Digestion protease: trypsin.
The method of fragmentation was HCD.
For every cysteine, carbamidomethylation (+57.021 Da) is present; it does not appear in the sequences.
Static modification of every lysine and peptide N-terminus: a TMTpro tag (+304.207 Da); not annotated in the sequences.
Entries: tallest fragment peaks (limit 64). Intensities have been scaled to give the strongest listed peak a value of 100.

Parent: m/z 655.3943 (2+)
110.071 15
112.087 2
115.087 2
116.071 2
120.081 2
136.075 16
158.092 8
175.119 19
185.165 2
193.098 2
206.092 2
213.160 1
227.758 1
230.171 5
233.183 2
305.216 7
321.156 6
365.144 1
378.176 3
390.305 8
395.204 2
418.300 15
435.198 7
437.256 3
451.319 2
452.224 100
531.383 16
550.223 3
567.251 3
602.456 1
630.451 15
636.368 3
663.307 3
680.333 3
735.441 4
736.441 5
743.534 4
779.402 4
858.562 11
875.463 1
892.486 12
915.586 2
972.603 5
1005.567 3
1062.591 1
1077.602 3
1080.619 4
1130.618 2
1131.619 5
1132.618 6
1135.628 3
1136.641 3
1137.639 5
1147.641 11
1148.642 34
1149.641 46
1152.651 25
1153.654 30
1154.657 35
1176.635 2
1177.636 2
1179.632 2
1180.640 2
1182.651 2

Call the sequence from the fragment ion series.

The precursor, m/z 655.3943 with charge state 2+, has neutral mass 1308.774 Da.

The y ladder begins at 19.018 (water plus a proton) and is read from the C-terminus:
y1 175.119: +156.101 = R
y3 395.204: +220.085 = maybe G + Y; order not shown
y4 452.224: +57.020 = G
y5 567.251: +115.027 = perhaps D
y6 680.333: +113.082 = L/I
y7 779.402: +99.069 = V
y8 892.486: +113.084 = L/I
Step from the final y ion to the whole peptide (MH+): 417.30 = L/I with the terminal +304.21

b series, N-terminal end first, starting from the mass of a proton (1.007):
b1 418.300: +417.293 = L/I with the terminal +304.21
b2 531.383: +113.083 = L/I
b3 630.451: +99.068 = V
b4 743.534: +113.083 = L/I
b5 858.562: +115.028 = perhaps D
b6 915.586: +57.024 = G
b7 972.603: +57.017 = G
Mass difference, last b ion to MH+ minus H2O: 319.17 = maybe R + Y; order not shown

Between the cleavages of b 972.603 and y 175.119, by the precursor mass: 163.07 = Y

Sequence with mass gaps: LLVL[115.028]GGYR. L is written for L/I.

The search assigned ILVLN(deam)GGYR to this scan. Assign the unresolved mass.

N(deam) weighs 115.027, for the gap of 115.028.
Calculated mass 1308.773 Da; observed 1308.774 Da.

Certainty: near certain, 99%
Assignments: 112.087 is Imm-R-NH3, 136.075 is Imm-Y, 158.092 is y1-NH3, 175.119 is y1, 185.165 is int. LV-CO, 213.160 is int. LV, 305.216 is whole tag, 321.156 is y2-NH3, 378.176 is y3-NH3, 390.305 is a1, 395.204 is y3, 418.300 is b1, 435.198 is y4-NH3, 452.224 is y4, 531.383 is b2, 550.223 is y5-NH3, 567.251 is y5, 602.456 is a3, 630.451 is b3, 663.307 is y6-NH3, 680.333 is y6, 743.534 is b4, 779.402 is y7, 858.562 is b5, 875.463 is y8-NH3, 892.486 is y8, 915.586 is b6, 972.603 is b7